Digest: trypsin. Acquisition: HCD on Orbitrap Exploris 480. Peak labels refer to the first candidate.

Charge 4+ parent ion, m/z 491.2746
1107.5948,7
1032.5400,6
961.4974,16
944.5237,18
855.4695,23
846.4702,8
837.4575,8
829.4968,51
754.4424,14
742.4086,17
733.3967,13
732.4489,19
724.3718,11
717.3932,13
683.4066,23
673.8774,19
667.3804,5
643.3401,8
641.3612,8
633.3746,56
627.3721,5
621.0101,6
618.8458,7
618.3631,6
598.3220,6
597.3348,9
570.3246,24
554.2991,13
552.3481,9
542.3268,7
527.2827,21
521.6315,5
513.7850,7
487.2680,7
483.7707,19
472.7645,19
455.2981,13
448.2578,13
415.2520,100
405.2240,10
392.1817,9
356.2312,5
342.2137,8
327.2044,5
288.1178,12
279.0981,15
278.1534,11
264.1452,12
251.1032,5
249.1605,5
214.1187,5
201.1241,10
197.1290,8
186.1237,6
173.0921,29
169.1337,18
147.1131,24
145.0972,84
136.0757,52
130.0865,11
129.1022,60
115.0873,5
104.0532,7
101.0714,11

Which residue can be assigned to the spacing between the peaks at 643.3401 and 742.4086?
Observed 99.0685, residue mass 99.0684, matched to valine (V).

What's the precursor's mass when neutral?
Mass (neutral) 1961.069 Da, computed as (m/z − 1.00728) × 4.

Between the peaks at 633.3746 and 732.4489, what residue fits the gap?
The residue matching the gap of 99.0743 is valine (V), residue mass 99.0684.

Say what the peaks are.
y1 +K at 147.1131, y2 +M at 278.1534, y4 +AV at 448.2578, y6 +GK at 633.3746, y7 +V at 732.4489, y8 +P at 829.4968, y8 2+ at 415.2520, y9 +D at 944.5237, y9 2+ at 472.7645, y10 +Y at 1107.5948, y10 2+ at 554.2991, y14 2+ at 717.3932, y17 3+ +DLK at 597.3348, y18 3+ +A at 621.0101, b2 +TA at 173.0921, b3 +D at 288.1178, b7 at 643.3401, b8 +V at 742.4086, y1-H2O at 129.1022, y1-NH3 at 130.0865, a2 at 145.0972, internal PV-CO at 169.1337, internal KG at 186.1237, internal PV at 197.1290, internal GGV at 214.1187, internal YD-CO at 251.1032, internal YD at 279.0981, internal GGVL at 327.2044, internal KGGV at 342.2137, internal LKGG at 356.2312, internal LYD at 392.1817, internal PVGKAV at 552.3481, Imm-M at 104.0532, Imm-Y at 136.0757

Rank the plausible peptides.
1) TADLKGGVLYDPVGKAVMK: 0.99

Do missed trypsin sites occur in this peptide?
2; cleavage was missed after K5 and K15.